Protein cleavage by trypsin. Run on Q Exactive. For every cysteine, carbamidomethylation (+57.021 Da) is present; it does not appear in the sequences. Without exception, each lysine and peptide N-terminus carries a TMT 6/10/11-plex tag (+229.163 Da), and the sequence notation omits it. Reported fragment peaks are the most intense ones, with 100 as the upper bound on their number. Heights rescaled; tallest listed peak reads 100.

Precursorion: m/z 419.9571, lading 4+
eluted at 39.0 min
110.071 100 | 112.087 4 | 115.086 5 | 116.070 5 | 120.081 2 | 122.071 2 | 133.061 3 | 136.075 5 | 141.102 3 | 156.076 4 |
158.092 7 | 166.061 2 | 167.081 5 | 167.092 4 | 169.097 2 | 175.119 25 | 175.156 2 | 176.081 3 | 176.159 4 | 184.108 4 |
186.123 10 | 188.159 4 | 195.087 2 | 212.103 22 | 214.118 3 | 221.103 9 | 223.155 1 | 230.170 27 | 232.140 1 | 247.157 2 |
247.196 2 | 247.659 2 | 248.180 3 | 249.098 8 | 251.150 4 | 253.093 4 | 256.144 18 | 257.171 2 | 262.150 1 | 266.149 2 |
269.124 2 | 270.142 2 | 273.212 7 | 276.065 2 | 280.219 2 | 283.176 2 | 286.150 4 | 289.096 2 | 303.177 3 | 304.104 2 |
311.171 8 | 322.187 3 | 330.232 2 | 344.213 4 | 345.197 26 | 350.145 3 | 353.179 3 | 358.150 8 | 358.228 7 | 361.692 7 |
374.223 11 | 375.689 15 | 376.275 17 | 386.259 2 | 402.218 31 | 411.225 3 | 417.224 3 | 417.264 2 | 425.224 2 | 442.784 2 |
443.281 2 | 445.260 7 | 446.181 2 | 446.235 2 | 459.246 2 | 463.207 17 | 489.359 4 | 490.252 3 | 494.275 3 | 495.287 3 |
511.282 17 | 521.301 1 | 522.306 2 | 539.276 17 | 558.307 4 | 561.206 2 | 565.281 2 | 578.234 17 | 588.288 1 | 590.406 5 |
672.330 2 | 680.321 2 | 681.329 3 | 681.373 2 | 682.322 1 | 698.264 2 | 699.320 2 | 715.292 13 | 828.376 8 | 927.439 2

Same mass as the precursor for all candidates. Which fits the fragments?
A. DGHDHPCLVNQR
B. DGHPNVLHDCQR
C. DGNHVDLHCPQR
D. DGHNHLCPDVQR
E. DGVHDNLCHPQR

B, that is, DGHPNVLHDCQR. The b and y ion matches total 7 for A, 14 for B, 4 for C, 6 for D and 4 for E.

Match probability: 99%
Assignments: y1+ at 175.12, y2+ at 303.18, y3+ at 463.21, y4+ at 578.23, y5+ at 715.29, y5++ at 358.15, y6+ at 828.38, y7+ at 927.44, b1+ at 345.20, b2+ at 402.22, b3+ at 539.28, b3++ at 270.14, b5++ at 375.69, b6++ at 425.22, y1-NH3+ at 158.09, y2-NH3+ at 286.15, y3-NH3+ at 446.18, y4-NH3+ at 561.21, y5-NH3+ at 698.26, a2+ at 374.22, a3+ at 511.28, internal GH-CO at 167.09, internal PN-CO at 184.11, internal NV-CO at 186.12, internal GH at 195.09, internal PN at 212.10, internal NV at 214.12, internal LH-CO at 223.16, internal LH at 251.15, internal HD at 253.09, internal DC at 276.07, internal CQ at 289.10, internal PNV at 311.17, Imm-H at 110.07, Imm-R-NH3 at 112.09, tag ion at 230.17